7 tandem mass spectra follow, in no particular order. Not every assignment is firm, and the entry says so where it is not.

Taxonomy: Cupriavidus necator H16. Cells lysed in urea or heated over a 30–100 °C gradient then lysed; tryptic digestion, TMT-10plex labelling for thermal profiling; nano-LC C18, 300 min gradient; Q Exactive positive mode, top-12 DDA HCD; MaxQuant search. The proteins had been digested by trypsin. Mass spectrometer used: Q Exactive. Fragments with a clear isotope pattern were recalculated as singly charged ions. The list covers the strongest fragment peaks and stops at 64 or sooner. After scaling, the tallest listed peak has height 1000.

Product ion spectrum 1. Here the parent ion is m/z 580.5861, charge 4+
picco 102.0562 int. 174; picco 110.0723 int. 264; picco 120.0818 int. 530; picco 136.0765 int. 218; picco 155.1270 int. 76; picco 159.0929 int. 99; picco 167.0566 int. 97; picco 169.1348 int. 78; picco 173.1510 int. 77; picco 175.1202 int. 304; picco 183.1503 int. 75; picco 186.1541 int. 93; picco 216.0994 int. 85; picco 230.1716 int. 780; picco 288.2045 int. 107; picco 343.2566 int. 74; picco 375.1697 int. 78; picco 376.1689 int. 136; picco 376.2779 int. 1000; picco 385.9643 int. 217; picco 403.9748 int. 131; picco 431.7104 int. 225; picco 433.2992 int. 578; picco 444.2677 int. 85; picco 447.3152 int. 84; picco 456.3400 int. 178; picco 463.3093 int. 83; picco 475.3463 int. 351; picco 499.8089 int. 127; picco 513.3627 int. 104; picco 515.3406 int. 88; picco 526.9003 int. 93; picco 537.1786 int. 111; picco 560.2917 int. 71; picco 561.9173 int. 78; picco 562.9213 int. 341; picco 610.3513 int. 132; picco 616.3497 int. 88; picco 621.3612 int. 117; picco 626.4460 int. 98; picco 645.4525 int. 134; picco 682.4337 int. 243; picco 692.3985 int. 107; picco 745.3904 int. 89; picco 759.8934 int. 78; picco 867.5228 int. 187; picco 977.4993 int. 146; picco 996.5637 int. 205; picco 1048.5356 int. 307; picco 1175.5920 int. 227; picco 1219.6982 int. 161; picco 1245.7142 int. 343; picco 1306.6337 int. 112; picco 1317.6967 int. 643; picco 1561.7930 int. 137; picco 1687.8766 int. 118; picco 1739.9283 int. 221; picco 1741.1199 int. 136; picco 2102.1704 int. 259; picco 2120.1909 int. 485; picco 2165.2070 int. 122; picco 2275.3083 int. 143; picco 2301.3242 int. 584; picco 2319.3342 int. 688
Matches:
1) [+229.1629]-TK[+229.1629]FYPIDEALGLVK[+229.1629] with a calcium ion in place of two protons (+37.947 Da); the site is not settled - 0.40
Fragment matches:
picco 102.0562 int. 174 unknown; picco 110.0723 int. 264 unknown; picco 120.0818 int. 530 F immonium; picco 136.0765 int. 218 Y immonium; picco 155.1270 int. 76 unknown; picco 159.0929 int. 99 unknown; picco 167.0566 int. 97 unknown; picco 169.1348 int. 78 unknown; picco 173.1510 int. 77 unknown; picco 175.1202 int. 304 unknown; picco 183.1503 int. 75 unknown; picco 186.1541 int. 93 unknown; picco 216.0994 int. 85 unknown; picco 230.1716 int. 780 cleaved tag; picco 288.2045 int. 107 unknown; picco 343.2566 int. 74 unknown; picco 375.1697 int. 78 unknown; picco 376.1689 int. 136 unknown; picco 376.2779 int. 1000 y1+; picco 385.9643 int. 217 unknown; picco 403.9748 int. 131 unknown; picco 431.7104 int. 225 unknown; picco 433.2992 int. 578 unknown; picco 444.2677 int. 85 unknown; picco 447.3152 int. 84 unknown; picco 456.3400 int. 178 unknown; picco 463.3093 int. 83 unknown; picco 475.3463 int. 351 y2+; picco 499.8089 int. 127 b4++; picco 513.3627 int. 104 unknown; picco 515.3406 int. 88 unknown; picco 526.9003 int. 93 unknown; picco 537.1786 int. 111 unknown; picco 560.2917 int. 71 unknown; picco 561.9173 int. 78 unknown; picco 562.9213 int. 341 unknown; picco 610.3513 int. 132 unknown; picco 616.3497 int. 88 unknown; picco 621.3612 int. 117 unknown; picco 626.4460 int. 98 unknown; picco 645.4525 int. 134 y4+; picco 682.4337 int. 243 unknown; picco 692.3985 int. 107 unknown; picco 745.3904 int. 89 unknown; picco 759.8934 int. 78 unknown; picco 867.5228 int. 187 unknown; picco 977.4993 int. 146 unknown; picco 996.5637 int. 205 y7+; picco 1048.5356 int. 307 unknown; picco 1175.5920 int. 227 unknown; picco 1219.6982 int. 161 unknown; picco 1245.7142 int. 343 unknown; picco 1306.6337 int. 112 unknown; picco 1317.6967 int. 643 unknown; picco 1561.7930 int. 137 b9+; picco 1687.8766 int. 118 unknown; picco 1739.9283 int. 221 unknown; picco 1741.1199 int. 136 unknown; picco 2102.1704 int. 259 unknown; picco 2120.1909 int. 485 unknown; picco 2165.2070 int. 122 unknown; picco 2275.3083 int. 143 unknown; picco 2301.3242 int. 584 unknown; picco 2319.3342 int. 688 precursor+

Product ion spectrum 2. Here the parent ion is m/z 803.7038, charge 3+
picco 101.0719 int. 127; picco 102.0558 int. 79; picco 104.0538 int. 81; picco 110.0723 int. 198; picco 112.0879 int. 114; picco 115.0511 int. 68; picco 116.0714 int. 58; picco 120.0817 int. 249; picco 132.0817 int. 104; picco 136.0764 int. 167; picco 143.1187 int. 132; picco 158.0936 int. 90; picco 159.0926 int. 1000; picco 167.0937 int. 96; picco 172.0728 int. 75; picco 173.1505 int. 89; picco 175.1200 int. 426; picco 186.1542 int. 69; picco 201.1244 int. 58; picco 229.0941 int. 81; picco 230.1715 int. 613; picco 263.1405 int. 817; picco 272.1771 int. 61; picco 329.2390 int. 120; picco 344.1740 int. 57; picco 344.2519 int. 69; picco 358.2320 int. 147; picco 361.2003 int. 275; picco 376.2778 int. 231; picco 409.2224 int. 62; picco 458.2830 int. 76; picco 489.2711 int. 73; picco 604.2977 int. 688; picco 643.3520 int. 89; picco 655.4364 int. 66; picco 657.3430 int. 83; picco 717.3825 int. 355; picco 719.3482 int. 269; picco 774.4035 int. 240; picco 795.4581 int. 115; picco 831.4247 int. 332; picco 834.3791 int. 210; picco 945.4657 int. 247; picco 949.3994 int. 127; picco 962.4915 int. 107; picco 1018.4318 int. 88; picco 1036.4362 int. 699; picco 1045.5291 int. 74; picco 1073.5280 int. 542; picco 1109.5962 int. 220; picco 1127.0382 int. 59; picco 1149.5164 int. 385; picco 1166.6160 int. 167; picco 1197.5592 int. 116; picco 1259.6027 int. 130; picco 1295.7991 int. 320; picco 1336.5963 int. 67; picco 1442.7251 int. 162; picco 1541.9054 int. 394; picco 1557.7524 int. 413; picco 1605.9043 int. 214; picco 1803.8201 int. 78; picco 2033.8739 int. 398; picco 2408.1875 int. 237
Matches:
1) [+229.1629]-QMDLGGNQWLSDDTQEWR via the M+1 peak - 0.90
Theoretical neutral mass: 2407.1066 Da
Source protein: Lytic transglycosylase domain-containing protein (H16_A0250, Q0KF19)
Protein's organism: Cupriavidus necator
Fragment matches:
picco 101.0719 int. 127 Q immonium; picco 102.0558 int. 79 E immonium; picco 104.0538 int. 81 M immonium; picco 110.0723 int. 198 unknown; picco 112.0879 int. 114 R-NH3 immonium; picco 115.0511 int. 68 internal-GG; picco 116.0714 int. 58 unknown; picco 120.0817 int. 249 unknown; picco 132.0817 int. 104 unknown; picco 136.0764 int. 167 unknown; picco 143.1187 int. 132 unknown; picco 158.0936 int. 90 y1-NH3+; picco 159.0926 int. 1000 W immonium; picco 167.0937 int. 96 unknown; picco 172.0728 int. 75 internal-GN; picco 173.1505 int. 89 unknown; picco 175.1200 int. 426 y1+; picco 186.1542 int. 69 unknown; picco 201.1244 int. 58 internal-LS; picco 229.0941 int. 81 internal-GGN; picco 230.1715 int. 613 cleaved tag; picco 263.1405 int. 817 unknown; picco 272.1771 int. 61 unknown; picco 329.2390 int. 120 unknown; picco 344.1740 int. 57 y2-NH3+; picco 344.2519 int. 69 unknown; picco 358.2320 int. 147 b1+; picco 361.2003 int. 275 y2+; picco 376.2778 int. 231 unknown; picco 409.2224 int. 62 unknown; picco 458.2830 int. 76 unknown; picco 489.2711 int. 73 b2+; picco 604.2977 int. 688 b3+; picco 643.3520 int. 89 unknown; picco 655.4364 int. 66 unknown; picco 657.3430 int. 83 unknown; picco 717.3825 int. 355 b4+; picco 719.3482 int. 269 y5+; picco 774.4035 int. 240 b5+; picco 795.4581 int. 115 unknown; picco 831.4247 int. 332 b6+; picco 834.3791 int. 210 y6+; picco 945.4657 int. 247 b7+; picco 949.3994 int. 127 y7+; picco 962.4915 int. 107 unknown; picco 1018.4318 int. 88 y8-H2O+; picco 1036.4362 int. 699 y8+; picco 1045.5291 int. 74 a8+; picco 1073.5280 int. 542 b8+; picco 1109.5962 int. 220 unknown; picco 1127.0382 int. 59 unknown; picco 1149.5164 int. 385 y9+; picco 1166.6160 int. 167 unknown; picco 1197.5592 int. 116 unknown; picco 1259.6027 int. 130 b9+; picco 1295.7991 int. 320 unknown; picco 1336.5963 int. 67 unknown; picco 1442.7251 int. 162 unknown; picco 1541.9054 int. 394 unknown; picco 1557.7524 int. 413 unknown; picco 1605.9043 int. 214 unknown; picco 1803.8201 int. 78 unknown; picco 2033.8739 int. 398 y17-NH3+; picco 2408.1875 int. 237 unknown

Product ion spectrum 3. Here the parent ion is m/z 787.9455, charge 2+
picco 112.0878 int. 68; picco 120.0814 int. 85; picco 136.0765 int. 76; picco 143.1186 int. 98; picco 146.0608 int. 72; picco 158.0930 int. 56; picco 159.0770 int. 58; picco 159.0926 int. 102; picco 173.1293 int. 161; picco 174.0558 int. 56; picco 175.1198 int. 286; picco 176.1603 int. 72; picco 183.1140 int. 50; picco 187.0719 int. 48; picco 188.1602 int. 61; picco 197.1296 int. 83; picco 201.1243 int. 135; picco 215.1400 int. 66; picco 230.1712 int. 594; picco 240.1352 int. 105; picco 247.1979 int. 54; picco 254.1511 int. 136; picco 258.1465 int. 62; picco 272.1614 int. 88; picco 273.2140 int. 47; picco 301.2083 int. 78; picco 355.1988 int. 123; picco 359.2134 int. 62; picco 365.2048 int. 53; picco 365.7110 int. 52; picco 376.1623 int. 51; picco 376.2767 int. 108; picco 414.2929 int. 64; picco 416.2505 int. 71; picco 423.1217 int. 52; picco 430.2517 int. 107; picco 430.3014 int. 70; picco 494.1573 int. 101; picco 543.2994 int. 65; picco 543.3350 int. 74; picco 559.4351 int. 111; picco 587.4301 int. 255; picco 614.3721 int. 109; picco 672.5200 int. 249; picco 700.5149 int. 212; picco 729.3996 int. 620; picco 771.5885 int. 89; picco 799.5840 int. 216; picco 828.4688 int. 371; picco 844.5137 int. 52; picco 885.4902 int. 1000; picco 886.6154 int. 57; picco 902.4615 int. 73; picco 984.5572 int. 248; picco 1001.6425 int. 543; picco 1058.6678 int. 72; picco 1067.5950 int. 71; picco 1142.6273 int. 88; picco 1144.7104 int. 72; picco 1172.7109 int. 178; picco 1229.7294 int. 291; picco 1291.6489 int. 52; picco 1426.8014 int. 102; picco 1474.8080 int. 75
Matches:
1) [+229.1629]-EALADVGVTGLTVT - 0.99
Theoretical neutral mass: 1573.8766 Da
Source protein: Nitrogen regulatory protein PII (glnK, Q0KDM3)
Protein's organism: Cupriavidus necator
Fragment matches:
picco 112.0878 int. 68 unknown; picco 120.0814 int. 85 unknown; picco 136.0765 int. 76 unknown; picco 143.1186 int. 98 unknown; picco 146.0608 int. 72 unknown; picco 158.0930 int. 56 unknown; picco 159.0770 int. 58 unknown; picco 159.0926 int. 102 unknown; picco 173.1293 int. 161 unknown; picco 174.0558 int. 56 unknown; picco 175.1198 int. 286 unknown; picco 176.1603 int. 72 unknown; picco 183.1140 int. 50 unknown; picco 187.0719 int. 48 unknown; picco 188.1602 int. 61 unknown; picco 197.1296 int. 83 unknown; picco 201.1243 int. 135 y2-H2O+; picco 215.1400 int. 66 unknown; picco 230.1712 int. 594 cleaved tag; picco 240.1352 int. 105 internal-GVT-H2O; picco 247.1979 int. 54 unknown; picco 254.1511 int. 136 internal-TGL-H2O; picco 258.1465 int. 62 internal-GVT; picco 272.1614 int. 88 internal-TGL; picco 273.2140 int. 47 unknown; picco 301.2083 int. 78 unknown; picco 355.1988 int. 123 unknown; picco 359.2134 int. 62 b1+; picco 365.2048 int. 53 unknown; picco 365.7110 int. 52 unknown; picco 376.1623 int. 51 unknown; picco 376.2767 int. 108 unknown; picco 414.2929 int. 64 unknown; picco 416.2505 int. 71 unknown; picco 423.1217 int. 52 unknown; picco 430.2517 int. 107 b2+; picco 430.3014 int. 70 unknown; picco 494.1573 int. 101 unknown; picco 543.2994 int. 65 unknown; picco 543.3350 int. 74 b3+; picco 559.4351 int. 111 unknown; picco 587.4301 int. 255 unknown; picco 614.3721 int. 109 b4+; picco 672.5200 int. 249 unknown; picco 700.5149 int. 212 unknown; picco 729.3996 int. 620 b5+; picco 771.5885 int. 89 unknown; picco 799.5840 int. 216 unknown; picco 828.4688 int. 371 b6+; picco 844.5137 int. 52 unknown; picco 885.4902 int. 1000 b7+; picco 886.6154 int. 57 unknown; picco 902.4615 int. 73 unknown; picco 984.5572 int. 248 b8+; picco 1001.6425 int. 543 unknown; picco 1058.6678 int. 72 unknown; picco 1067.5950 int. 71 b9-H2O+; picco 1142.6273 int. 88 b10+; picco 1144.7104 int. 72 unknown; picco 1172.7109 int. 178 unknown; picco 1229.7294 int. 291 unknown; picco 1291.6489 int. 52 unknown; picco 1426.8014 int. 102 unknown; picco 1474.8080 int. 75 unknown

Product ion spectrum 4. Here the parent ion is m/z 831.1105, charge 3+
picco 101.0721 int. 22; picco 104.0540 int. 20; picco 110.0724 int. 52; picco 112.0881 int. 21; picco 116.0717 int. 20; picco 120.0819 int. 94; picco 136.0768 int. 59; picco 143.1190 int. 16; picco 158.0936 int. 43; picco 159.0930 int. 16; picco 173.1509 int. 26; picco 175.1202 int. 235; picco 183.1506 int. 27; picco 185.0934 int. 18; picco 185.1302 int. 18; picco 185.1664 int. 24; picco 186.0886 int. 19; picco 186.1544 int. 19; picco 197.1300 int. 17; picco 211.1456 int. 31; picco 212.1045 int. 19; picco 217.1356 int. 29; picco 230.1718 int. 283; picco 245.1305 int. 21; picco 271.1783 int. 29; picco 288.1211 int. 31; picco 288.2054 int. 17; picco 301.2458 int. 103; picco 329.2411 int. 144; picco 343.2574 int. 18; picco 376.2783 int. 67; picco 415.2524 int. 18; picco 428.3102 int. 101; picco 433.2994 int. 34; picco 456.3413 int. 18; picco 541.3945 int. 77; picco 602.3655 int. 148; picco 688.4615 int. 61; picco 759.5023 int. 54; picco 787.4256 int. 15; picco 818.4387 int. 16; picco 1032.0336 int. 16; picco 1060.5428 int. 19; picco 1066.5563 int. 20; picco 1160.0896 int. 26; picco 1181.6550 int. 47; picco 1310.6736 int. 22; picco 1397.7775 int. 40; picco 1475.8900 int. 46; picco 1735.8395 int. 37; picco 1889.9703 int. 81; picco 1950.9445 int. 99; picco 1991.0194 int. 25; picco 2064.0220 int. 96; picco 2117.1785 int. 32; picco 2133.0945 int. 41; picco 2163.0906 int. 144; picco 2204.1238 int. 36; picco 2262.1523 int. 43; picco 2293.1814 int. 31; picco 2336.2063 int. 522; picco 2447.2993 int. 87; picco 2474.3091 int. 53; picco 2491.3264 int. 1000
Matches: no confident match

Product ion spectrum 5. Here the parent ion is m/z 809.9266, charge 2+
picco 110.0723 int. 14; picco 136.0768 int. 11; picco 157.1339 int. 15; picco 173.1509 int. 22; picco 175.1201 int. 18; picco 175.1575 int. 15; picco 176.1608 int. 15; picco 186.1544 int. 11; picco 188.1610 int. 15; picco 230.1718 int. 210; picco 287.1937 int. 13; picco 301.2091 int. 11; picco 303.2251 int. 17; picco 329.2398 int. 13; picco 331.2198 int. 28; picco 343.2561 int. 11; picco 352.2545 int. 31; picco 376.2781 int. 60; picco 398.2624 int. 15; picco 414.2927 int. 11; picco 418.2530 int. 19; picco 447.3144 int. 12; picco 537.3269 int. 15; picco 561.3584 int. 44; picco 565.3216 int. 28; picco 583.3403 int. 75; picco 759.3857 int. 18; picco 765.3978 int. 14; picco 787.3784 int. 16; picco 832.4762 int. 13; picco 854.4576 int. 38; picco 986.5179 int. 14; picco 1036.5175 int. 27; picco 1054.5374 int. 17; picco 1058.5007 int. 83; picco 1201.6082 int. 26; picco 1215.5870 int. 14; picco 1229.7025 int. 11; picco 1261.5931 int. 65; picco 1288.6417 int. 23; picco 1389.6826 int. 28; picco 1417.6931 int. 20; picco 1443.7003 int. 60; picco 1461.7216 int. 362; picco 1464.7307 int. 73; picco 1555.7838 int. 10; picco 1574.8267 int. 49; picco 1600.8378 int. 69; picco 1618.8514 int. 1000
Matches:
1) [+229.1629]-TSFAEGVDNAK[+229.1629] and a sodium ion in place of a proton (+21.982 Da), position not fixed by the fragments - 0.90
Source protein: Phasin (phaP1, Q0KBV4)
Protein's organism: Cupriavidus necator
Fragment matches:
picco 110.0723 int. 14 unknown; picco 136.0768 int. 11 unknown; picco 157.1339 int. 15 unknown; picco 173.1509 int. 22 unknown; picco 175.1201 int. 18 unknown; picco 175.1575 int. 15 unknown; picco 176.1608 int. 15 unknown; picco 186.1544 int. 11 unknown; picco 188.1610 int. 15 unknown; picco 230.1718 int. 210 cleaved tag; picco 287.1937 int. 13 unknown; picco 301.2091 int. 11 unknown; picco 303.2251 int. 17 a1+; picco 329.2398 int. 13 unknown; picco 331.2198 int. 28 b1+; picco 343.2561 int. 11 unknown; picco 352.2545 int. 31 unknown; picco 376.2781 int. 60 y1+; picco 398.2624 int. 15 unknown; picco 414.2927 int. 11 unknown; picco 418.2530 int. 19 b2+; picco 447.3144 int. 12 y2+; picco 537.3269 int. 15 a3+; picco 561.3584 int. 44 y3+; picco 565.3216 int. 28 b3+; picco 583.3403 int. 75 unknown; picco 759.3857 int. 18 unknown; picco 765.3978 int. 14 b5+; picco 787.3784 int. 16 unknown; picco 832.4762 int. 13 unknown; picco 854.4576 int. 38 y6+; picco 986.5179 int. 14 unknown; picco 1036.5175 int. 27 unknown; picco 1054.5374 int. 17 y8+; picco 1058.5007 int. 83 b8+; picco 1201.6082 int. 26 y9+; picco 1215.5870 int. 14 unknown; picco 1229.7025 int. 11 unknown; picco 1261.5931 int. 65 unknown; picco 1288.6417 int. 23 y10+; picco 1389.6826 int. 28 unknown; picco 1417.6931 int. 20 unknown; picco 1443.7003 int. 60 unknown; picco 1461.7216 int. 362 unknown; picco 1464.7307 int. 73 unknown; picco 1555.7838 int. 10 unknown; picco 1574.8267 int. 49 unknown; picco 1600.8378 int. 69 unknown; picco 1618.8514 int. 1000 precursor+

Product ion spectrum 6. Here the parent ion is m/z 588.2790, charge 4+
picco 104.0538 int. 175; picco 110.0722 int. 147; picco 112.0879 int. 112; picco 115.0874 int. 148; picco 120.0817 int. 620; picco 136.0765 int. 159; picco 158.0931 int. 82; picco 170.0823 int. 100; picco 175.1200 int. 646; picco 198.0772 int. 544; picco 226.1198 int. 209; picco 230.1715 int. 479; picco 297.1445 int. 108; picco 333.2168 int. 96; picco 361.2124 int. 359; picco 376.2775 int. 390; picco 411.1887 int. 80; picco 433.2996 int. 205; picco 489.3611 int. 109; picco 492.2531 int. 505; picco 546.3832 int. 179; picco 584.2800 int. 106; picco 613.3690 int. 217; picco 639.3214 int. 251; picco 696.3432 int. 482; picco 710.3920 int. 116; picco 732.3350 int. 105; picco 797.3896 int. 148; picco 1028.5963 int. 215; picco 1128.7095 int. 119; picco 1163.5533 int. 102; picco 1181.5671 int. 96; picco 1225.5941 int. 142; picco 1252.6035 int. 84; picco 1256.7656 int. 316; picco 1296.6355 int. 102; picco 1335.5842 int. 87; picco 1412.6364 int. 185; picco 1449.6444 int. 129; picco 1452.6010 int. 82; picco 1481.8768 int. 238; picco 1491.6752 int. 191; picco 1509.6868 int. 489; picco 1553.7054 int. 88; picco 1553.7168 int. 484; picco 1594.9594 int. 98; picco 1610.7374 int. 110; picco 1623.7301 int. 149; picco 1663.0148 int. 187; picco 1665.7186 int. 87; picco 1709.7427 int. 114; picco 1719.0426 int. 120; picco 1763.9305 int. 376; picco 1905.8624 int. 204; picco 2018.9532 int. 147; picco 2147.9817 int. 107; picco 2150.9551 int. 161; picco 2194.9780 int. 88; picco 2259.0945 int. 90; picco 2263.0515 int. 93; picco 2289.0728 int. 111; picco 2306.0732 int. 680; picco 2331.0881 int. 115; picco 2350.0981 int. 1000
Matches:
1) [+229.1629]-MMFGTPC[+57.0215]APYTVNPVLER + a calcium ion in place of two protons (+37.947 Da) (site open) - 0.40
Fragment matches:
picco 104.0538 int. 175 M immonium; picco 110.0722 int. 147 unknown; picco 112.0879 int. 112 R-NH3 immonium; picco 115.0874 int. 148 unknown; picco 120.0817 int. 620 F immonium; picco 136.0765 int. 159 Y immonium; picco 158.0931 int. 82 y1-NH3+; picco 170.0823 int. 100 unknown; picco 175.1200 int. 646 y1+; picco 198.0772 int. 544 unknown; picco 226.1198 int. 209 unknown; picco 230.1715 int. 479 cleaved tag; picco 297.1445 int. 108 unknown; picco 333.2168 int. 96 a1+; picco 361.2124 int. 359 b1+; picco 376.2775 int. 390 unknown; picco 411.1887 int. 80 unknown; picco 433.2996 int. 205 unknown; picco 489.3611 int. 109 unknown; picco 492.2531 int. 505 b2+; picco 546.3832 int. 179 unknown; picco 584.2800 int. 106 unknown; picco 613.3690 int. 217 unknown; picco 639.3214 int. 251 b3+; picco 696.3432 int. 482 b4+; picco 710.3920 int. 116 unknown; picco 732.3350 int. 105 unknown; picco 797.3896 int. 148 b5+; picco 1028.5963 int. 215 unknown; picco 1128.7095 int. 119 unknown; picco 1163.5533 int. 102 unknown; picco 1181.5671 int. 96 unknown; picco 1225.5941 int. 142 y10+; picco 1252.6035 int. 84 unknown; picco 1256.7656 int. 316 unknown; picco 1296.6355 int. 102 y11+; picco 1335.5842 int. 87 unknown; picco 1412.6364 int. 185 unknown; picco 1449.6444 int. 129 unknown; picco 1452.6010 int. 82 unknown; picco 1481.8768 int. 238 unknown; picco 1491.6752 int. 191 unknown; picco 1509.6868 int. 489 unknown; picco 1553.7054 int. 88 y13+; picco 1553.7168 int. 484 unknown; picco 1594.9594 int. 98 unknown; picco 1610.7374 int. 110 unknown; picco 1623.7301 int. 149 unknown; picco 1663.0148 int. 187 unknown; picco 1665.7186 int. 87 unknown; picco 1709.7427 int. 114 unknown; picco 1719.0426 int. 120 unknown; picco 1763.9305 int. 376 unknown; picco 1905.8624 int. 204 unknown; picco 2018.9532 int. 147 unknown; picco 2147.9817 int. 107 unknown; picco 2150.9551 int. 161 unknown; picco 2194.9780 int. 88 unknown; picco 2259.0945 int. 90 unknown; picco 2263.0515 int. 93 unknown; picco 2289.0728 int. 111 unknown; picco 2306.0732 int. 680 unknown; picco 2331.0881 int. 115 unknown; picco 2350.0981 int. 1000 precursor+

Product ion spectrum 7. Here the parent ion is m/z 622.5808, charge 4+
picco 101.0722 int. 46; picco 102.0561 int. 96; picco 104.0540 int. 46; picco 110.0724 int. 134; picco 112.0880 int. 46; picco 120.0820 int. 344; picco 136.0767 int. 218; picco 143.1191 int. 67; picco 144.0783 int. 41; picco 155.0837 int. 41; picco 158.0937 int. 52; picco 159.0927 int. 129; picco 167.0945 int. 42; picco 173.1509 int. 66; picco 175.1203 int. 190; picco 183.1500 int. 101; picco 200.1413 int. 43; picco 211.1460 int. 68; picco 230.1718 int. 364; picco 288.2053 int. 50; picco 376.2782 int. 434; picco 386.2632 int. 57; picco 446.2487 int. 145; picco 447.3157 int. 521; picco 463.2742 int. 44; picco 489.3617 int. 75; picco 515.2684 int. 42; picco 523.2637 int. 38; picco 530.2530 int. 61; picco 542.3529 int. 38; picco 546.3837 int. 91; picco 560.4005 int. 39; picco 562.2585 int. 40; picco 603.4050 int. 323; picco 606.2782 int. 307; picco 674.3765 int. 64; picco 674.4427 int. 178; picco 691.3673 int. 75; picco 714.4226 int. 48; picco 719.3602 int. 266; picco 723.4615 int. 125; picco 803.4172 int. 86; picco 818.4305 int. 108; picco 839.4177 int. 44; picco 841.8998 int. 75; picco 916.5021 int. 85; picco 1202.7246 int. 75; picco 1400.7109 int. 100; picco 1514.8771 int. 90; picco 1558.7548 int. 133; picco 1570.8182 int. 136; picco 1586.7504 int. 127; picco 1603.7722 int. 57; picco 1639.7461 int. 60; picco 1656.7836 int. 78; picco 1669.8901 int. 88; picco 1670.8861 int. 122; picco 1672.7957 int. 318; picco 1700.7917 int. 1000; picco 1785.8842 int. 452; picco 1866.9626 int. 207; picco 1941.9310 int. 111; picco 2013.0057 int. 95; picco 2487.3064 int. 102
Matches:
1) [+229.1629]-TDC[+57.0215]LVVGLFEGQNLAGVAK[+229.1629] with a calcium ion in place of two protons (+37.947 Da); the site is not settled - 0.90
Source protein: Probable cytosol aminopeptidase (pepA, Q0K7F5)
Protein's organism: Cupriavidus necator
Fragment matches:
picco 101.0722 int. 46 Q immonium; picco 102.0561 int. 96 unknown; picco 104.0540 int. 46 unknown; picco 110.0724 int. 134 unknown; picco 112.0880 int. 46 unknown; picco 120.0820 int. 344 F immonium; picco 136.0767 int. 218 unknown; picco 143.1191 int. 67 unknown; picco 144.0783 int. 41 unknown; picco 155.0837 int. 41 unknown; picco 158.0937 int. 52 unknown; picco 159.0927 int. 129 unknown; picco 167.0945 int. 42 unknown; picco 173.1509 int. 66 unknown; picco 175.1203 int. 190 unknown; picco 183.1500 int. 101 unknown; picco 200.1413 int. 43 unknown; picco 211.1460 int. 68 unknown; picco 230.1718 int. 364 cleaved tag; picco 288.2053 int. 50 unknown; picco 376.2782 int. 434 y1+; picco 386.2632 int. 57 unknown; picco 446.2487 int. 145 b2+; picco 447.3157 int. 521 y2+; picco 463.2742 int. 44 unknown; picco 489.3617 int. 75 unknown; picco 515.2684 int. 42 unknown; picco 523.2637 int. 38 unknown; picco 530.2530 int. 61 unknown; picco 542.3529 int. 38 unknown; picco 546.3837 int. 91 y3+; picco 560.4005 int. 39 unknown; picco 562.2585 int. 40 unknown; picco 603.4050 int. 323 y4+; picco 606.2782 int. 307 b3+; picco 674.3765 int. 64 unknown; picco 674.4427 int. 178 y5+; picco 691.3673 int. 75 a4+; picco 714.4226 int. 48 unknown; picco 719.3602 int. 266 b4+; picco 723.4615 int. 125 unknown; picco 803.4172 int. 86 unknown; picco 818.4305 int. 108 b5+; picco 839.4177 int. 44 unknown; picco 841.8998 int. 75 unknown; picco 916.5021 int. 85 unknown; picco 1202.7246 int. 75 unknown; picco 1400.7109 int. 100 y11+; picco 1514.8771 int. 90 unknown; picco 1558.7548 int. 133 a12+; picco 1570.8182 int. 136 y13+; picco 1586.7504 int. 127 b12+; picco 1603.7722 int. 57 unknown; picco 1639.7461 int. 60 unknown; picco 1656.7836 int. 78 unknown; picco 1669.8901 int. 88 y14+; picco 1670.8861 int. 122 y14+ M+1; picco 1672.7957 int. 318 a13+; picco 1700.7917 int. 1000 b13+; picco 1785.8842 int. 452 unknown; picco 1866.9626 int. 207 unknown; picco 1941.9310 int. 111 b16+; picco 2013.0057 int. 95 unknown; picco 2487.3064 int. 102 precursor+